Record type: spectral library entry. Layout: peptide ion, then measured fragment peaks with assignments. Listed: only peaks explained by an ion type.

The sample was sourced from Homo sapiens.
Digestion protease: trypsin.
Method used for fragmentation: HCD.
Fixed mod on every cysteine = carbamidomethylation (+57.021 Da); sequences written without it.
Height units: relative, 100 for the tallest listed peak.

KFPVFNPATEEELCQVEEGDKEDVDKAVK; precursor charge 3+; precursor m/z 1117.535
{129.101, 100} [y1-H2O]
{147.112, 16} [y1]
{169.132, 52} [int. PV-CO]
{197.127, 52} [int. PV]
{245.127, 9} [int. FP]
{246.179, 23} [y2]
{258.158, 12} [b2-H2O]
{262.116, 16} [int. FN]
{276.168, 28} [b2]
{289.094, 17} [int. CQ]
{317.216, 31} [y3]
{344.194, 56} [int. FPV]
{444.292, 14} [a4]
{445.309, 45} [y4]
{455.262, 9} [b4-NH3]
{458.235, 54} [int. PVFN]
{472.287, 12} [b4]
{489.179, 9} [int. TEEE]
{516.285, 11} [y9++]
{528.227, 10} [int. PATEE]
{560.335, 21} [y5]
{591.357, 10} [a5]
{619.356, 11} [b5]
{657.265, 21} [int. PATEEE]
{659.403, 28} [y6]
{695.332, 16} [b12++]
{716.370, 24} [b6-NH3]
{733.398, 16} [b6]
{751.876, 9} [b13++]
{774.431, 17} [y7]
{780.883, 10} [y14++]
{901.492, 10} [b8]
{903.470, 21} [y8]
{924.925, 10} [y16++]
{1025.807, 11} [y27+++]
{1031.565, 27} [y9]
{1203.611, 31} [y11]
{1225.564, 9} [y21++]
{1226.057, 17} [y21++ isotope]
{1260.618, 10} [b11]
{1261.088, 10} [y22++]
{1300.593, 18} [y23-H2O++]
{1309.596, 69} [y23++]
{1332.650, 26} [y12]
{1366.615, 22} [y24++]
{1389.651, 23} [b12]
{1440.156, 22} [y25++]
{1443.677, 12} [y13-H2O]
{1461.690, 34} [y13]
{1502.742, 17} [b13]
{1538.207, 21} [y27++]
{1560.764, 19} [y14]
{1848.847, 12} [y16]
P(correct): 0.99